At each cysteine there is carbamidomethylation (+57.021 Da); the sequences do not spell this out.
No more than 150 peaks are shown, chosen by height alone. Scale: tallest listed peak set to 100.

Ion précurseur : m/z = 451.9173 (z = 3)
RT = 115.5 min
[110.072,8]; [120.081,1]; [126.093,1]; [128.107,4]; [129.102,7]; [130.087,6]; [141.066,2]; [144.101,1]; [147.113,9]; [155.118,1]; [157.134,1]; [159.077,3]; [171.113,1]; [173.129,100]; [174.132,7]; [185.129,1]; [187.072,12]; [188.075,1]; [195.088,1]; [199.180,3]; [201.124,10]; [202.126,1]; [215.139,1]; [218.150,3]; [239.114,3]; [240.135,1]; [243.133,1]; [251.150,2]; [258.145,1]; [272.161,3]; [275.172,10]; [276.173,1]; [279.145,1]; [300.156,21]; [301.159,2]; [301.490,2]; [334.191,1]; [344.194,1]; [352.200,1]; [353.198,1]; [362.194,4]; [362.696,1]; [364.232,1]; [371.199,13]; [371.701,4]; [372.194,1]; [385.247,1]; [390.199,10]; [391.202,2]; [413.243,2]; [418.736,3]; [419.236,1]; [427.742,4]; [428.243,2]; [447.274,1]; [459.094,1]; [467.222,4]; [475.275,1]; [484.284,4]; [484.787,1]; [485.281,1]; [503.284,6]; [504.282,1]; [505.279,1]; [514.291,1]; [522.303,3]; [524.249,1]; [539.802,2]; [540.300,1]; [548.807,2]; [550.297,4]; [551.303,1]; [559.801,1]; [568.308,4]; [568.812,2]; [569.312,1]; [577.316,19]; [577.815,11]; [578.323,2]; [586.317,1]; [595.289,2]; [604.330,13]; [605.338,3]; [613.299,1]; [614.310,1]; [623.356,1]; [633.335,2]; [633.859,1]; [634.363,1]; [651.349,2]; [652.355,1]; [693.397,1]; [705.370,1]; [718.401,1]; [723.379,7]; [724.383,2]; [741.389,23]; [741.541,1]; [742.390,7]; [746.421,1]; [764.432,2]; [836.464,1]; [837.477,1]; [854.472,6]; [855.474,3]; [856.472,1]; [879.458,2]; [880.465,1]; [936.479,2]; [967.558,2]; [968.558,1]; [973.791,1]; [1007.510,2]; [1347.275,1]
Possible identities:
- SLGELIHTLN[Deamidated]GAK: 0.99
Molecular formula: C59H100N16O20; Mass error: +0.1 ppm; Intensity explained: 88%; Bond coverage: 12 of 12; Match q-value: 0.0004; Organism: Gallus gallus; Observed mass: 1352.730 Da; Order not shown by the fragments: none
Interpreted peaks: 147.113 is y1 | 218.150 is y2 | 275.172 is y3 | 390.199 is y4 | 503.284 is y5 | 604.330 is y6 | 741.389 is y7 | 371.199 is y7 2+ | 854.472 is y8 | 427.742 is y8 2+ | 967.558 is y9 | 484.284 is y9 2+ | 548.807 is y10 2+ | 577.316 is y11 2+ | 633.859 is y12 2+ | 201.124 is b2 | 258.145 is b3 | 129.102 is y1-H2O | 130.087 is y1-NH3 | 586.317 is y6-H2O | 723.379 is y7-H2O | 362.194 is y7-H2O 2+ | 836.464 is y8-H2O | 418.736 is y8-H2O 2+ | 475.275 is y9-H2O 2+ | 539.802 is y10-H2O 2+ | 568.308 is y11-H2O 2+ | 240.135 is b3-H2O | 559.801 is b11-H2O 2+ | 173.129 is a2 | 159.077 is int(GE-CO) | 171.113 is int(LG) | 187.072 is int(GE) | 215.139 is int(TL) | 239.114 is int(HT) | 243.133 is int(EL) | 251.150 is int(IH) | 300.156 is int(LGE) | 352.200 is int(IHT) | 364.232 is int(LIH) | 413.243 is int(LGEL) | 467.222 is int(HTLN[Deamidated]) | 110.072 is H immonium | 174.132 is a2 isotope | 188.075 is int(GE) isotope | 202.126 is b2 isotope | 276.173 is y3 isotope | 301.159 is int(LGE) isotope | 362.696 is y7-H2O 2+ isotope | 371.701 is y7 2+ isotope | 391.202 is y4 isotope | 419.236 is y8-H2O 2+ isotope | 428.243 is y8 2+ isotope | 484.787 is y9 2+ isotope | 504.282 is y5 isotope | 540.300 is y10-H2O 2+ isotope | 568.812 is y11-H2O 2+ isotope | 569.312 is y11-H2O 2+ 2nd isotope | 577.815 is y11 2+ isotope | 605.338 is y6 isotope | 634.363 is y12 2+ isotope | 724.383 is y7-H2O isotope | 742.390 is y7 isotope | 855.474 is y8 isotope | 856.472 is y8 2nd isotope | 968.558 is y9 isotope

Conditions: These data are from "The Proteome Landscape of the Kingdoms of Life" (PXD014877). The sample: organism: Gallus gallus; fraction: high-pH fraction 7. Proteolysis: trypsin. Fragmentation was carried out by HCD, with Q Exactive as the instrument.